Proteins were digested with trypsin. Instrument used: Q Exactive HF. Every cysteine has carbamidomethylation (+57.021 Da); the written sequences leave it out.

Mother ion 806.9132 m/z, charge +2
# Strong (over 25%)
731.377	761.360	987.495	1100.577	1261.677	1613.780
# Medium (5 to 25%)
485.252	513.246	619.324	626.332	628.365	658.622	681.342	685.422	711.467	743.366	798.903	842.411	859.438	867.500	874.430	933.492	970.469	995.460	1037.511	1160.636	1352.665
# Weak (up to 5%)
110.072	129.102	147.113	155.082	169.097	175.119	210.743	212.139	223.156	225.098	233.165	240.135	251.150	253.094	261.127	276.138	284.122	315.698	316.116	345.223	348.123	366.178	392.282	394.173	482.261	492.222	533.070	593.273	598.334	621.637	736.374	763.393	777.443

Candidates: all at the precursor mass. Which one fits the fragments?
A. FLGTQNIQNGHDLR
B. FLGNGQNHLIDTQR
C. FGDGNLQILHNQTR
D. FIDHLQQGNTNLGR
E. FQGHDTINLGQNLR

D, which is FIDHLQQGNTNLGR.

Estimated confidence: 99%
Peak assignments: immonium H = 110.072 | y1 = 175.119 | int. HL-CO = 223.156 | int. DH-CO = 225.098 | a2 = 233.165 | int. HL = 251.150 | int. DH = 253.094 | y3 = 345.223 | int. IDH = 366.178 | y9-H2O++ = 485.252 | b4 = 513.246 | a5 = 598.334 | y11++ = 619.324 | b5 = 626.332 | y7 = 731.377 | b6-H2O = 736.374 | y8-NH3 = 842.411 | y8 = 859.438 | y9-NH3 = 970.469 | y9 = 987.495 | y10 = 1100.577 | y12 = 1352.665
Likely also present: M[Oxidation]KLNIAYPATGCQK (2+), giving y1 = 147.113 | b2 = 276.138 | y4 = 492.222 | y5 = 593.273 | y7 = 761.360 | y9 = 995.460